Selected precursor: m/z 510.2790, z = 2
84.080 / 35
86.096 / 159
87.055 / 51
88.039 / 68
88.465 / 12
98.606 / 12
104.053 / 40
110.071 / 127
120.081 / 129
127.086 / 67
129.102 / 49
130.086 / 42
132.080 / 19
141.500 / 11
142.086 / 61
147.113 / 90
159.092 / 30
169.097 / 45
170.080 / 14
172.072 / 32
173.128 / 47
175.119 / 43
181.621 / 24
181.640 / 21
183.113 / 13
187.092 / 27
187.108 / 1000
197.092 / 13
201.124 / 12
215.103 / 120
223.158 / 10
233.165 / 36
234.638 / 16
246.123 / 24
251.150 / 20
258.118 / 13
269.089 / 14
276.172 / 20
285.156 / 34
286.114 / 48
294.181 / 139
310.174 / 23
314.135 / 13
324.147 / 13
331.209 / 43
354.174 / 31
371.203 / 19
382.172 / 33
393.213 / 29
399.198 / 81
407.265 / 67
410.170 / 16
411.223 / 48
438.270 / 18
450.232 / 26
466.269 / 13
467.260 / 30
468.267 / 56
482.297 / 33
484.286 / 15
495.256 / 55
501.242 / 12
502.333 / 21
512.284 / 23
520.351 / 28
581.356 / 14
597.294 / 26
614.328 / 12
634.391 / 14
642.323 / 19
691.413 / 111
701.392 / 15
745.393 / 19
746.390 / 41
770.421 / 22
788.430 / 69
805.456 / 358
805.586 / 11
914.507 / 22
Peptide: DVNGNLLFK [very high, 99%]
PTMs: none
Chemical formula: C46H74N12O14
Error: -1.3 ppm
Matched intensity: 64%
Cleavages seen: 7 of 8
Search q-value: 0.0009
Termini: one end was not made by the enzyme
Interpreted peaks:
147.113  y1
294.181  y2
407.265  y3
520.351  y4
634.391  y5
691.413  y6
805.456  y7
215.103  b2
129.102  y1-H2O
130.086  y1-NH3
276.172  y2-H2O
788.430  y7-NH3
197.092  b2-H2O
88.039  a1
187.108  a2
172.072  int NG
285.156  int GNL
286.114  int NGN
399.198  int NGNL
84.080  Imm-K-NH3
86.096  Imm-L/I
87.055  Imm-N
120.081  Imm-F

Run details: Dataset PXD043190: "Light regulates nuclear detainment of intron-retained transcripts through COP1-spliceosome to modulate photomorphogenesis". Sample species: Arabidopsis thaliana. Experimental condition: genotype: DCS2 overexpression (YFP tag); treatment: immunoprecipitation bait DCS2 (YFP tag). Proteolysis: trypsin. The instrument in this experiment was Orbitrap Fusion; ions were fragmented by HCD.